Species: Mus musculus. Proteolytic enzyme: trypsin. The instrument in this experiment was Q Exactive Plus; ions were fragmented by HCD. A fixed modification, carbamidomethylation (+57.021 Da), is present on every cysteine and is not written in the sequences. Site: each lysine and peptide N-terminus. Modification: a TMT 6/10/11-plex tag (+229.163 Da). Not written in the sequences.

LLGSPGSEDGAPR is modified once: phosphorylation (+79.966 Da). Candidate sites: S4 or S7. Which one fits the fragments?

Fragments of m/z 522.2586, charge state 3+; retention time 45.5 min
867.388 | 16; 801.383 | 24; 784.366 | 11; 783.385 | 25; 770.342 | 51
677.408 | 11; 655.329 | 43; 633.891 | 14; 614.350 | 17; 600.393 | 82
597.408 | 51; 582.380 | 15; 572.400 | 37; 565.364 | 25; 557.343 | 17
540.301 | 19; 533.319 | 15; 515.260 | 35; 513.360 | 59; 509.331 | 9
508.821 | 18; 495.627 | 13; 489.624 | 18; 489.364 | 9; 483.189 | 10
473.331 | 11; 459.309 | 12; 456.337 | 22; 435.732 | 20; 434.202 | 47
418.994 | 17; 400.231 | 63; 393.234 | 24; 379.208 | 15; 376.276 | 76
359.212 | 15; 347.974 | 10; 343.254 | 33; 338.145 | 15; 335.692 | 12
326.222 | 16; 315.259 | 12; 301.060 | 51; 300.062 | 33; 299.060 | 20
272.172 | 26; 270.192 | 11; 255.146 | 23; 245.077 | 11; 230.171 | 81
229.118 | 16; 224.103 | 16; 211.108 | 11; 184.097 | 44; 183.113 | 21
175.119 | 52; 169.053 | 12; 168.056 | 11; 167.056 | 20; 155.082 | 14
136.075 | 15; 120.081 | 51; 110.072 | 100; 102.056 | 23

With the modification at S7, the peptide reads LLGSPGS[Phospho]EDGAPR. Looking at y9²⁺ at 483.189 and b4 at 600.393, the match is with S7, not with S4.

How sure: 0.99
Assigned peaks:
y1 175.12
y2 272.17
y4 400.23
y5 515.26
y9²⁺ 483.19
b1 343.25
b2 456.34
b3 513.36
b4 600.39
y2-NH3 255.15
y8-H3PO4 770.34
y9-H3PO4 867.39
y9-H3PO4²⁺ 434.20
b4-H2O 582.38
a1 315.26
a4 572.40
imm E 102.06
tag ion 230.17